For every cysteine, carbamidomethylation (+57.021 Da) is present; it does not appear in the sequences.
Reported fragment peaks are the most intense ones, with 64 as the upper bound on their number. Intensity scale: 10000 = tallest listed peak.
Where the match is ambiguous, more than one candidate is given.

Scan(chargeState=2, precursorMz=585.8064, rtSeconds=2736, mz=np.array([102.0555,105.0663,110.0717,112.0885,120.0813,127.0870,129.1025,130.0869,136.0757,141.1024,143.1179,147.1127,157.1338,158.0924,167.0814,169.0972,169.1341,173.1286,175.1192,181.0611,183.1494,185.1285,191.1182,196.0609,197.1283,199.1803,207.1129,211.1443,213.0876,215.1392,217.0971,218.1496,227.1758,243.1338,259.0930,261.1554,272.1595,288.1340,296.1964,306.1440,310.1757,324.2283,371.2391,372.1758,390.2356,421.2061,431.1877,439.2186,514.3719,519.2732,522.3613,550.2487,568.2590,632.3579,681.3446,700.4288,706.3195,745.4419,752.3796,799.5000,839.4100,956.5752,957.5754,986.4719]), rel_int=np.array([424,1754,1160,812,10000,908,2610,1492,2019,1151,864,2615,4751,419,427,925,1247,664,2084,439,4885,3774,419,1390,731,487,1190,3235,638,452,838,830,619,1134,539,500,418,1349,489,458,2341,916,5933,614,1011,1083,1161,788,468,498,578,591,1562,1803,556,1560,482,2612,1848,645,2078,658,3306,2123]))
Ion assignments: 147.11 = y1 +K, 310.18 = y2 +Y, 439.22 = y3 +E, 568.26 = y4 +E, 681.34 = y5 +I, 752.38 = y6 +A, 839.41 = y7 +S, 986.47 = y8 +F, 185.13 = b2 +IA, 129.10 = y1-H2O, 130.09 = y1-NH3, 421.21 = y3-H2O, 550.25 = y4-H2O, 157.13 = a2, 272.16 = internal-SAI, 288.13 = internal-AFS-H2O, 306.14 = internal-AFS, 372.18 = internal-IEE, 102.06 = Imm-E, 120.08 = Imm-F, 136.08 = Imm-Y
Best hit: IAFSAIEEYK (firm)
Modifications: none; Chemical formula: C55H83N11O17; Error: +1.2 ppm; Share of listed intensity explained: 45%; From protein: Uncharacterized protein (TPE_2287, S6A4T6); Location: 288-297; Neutral mass: 1169.598 Da; Order taken from the database: I1-A2

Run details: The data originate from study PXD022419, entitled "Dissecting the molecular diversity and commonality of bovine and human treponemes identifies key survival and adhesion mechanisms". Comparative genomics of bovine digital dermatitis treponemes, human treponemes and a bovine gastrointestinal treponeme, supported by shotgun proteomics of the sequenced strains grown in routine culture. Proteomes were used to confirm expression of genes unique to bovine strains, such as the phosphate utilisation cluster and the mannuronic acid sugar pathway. Sample details: organism: Treponema pedis; material: cell pellet. Digest: trypsin. For these measurements the instrument was Q Exactive.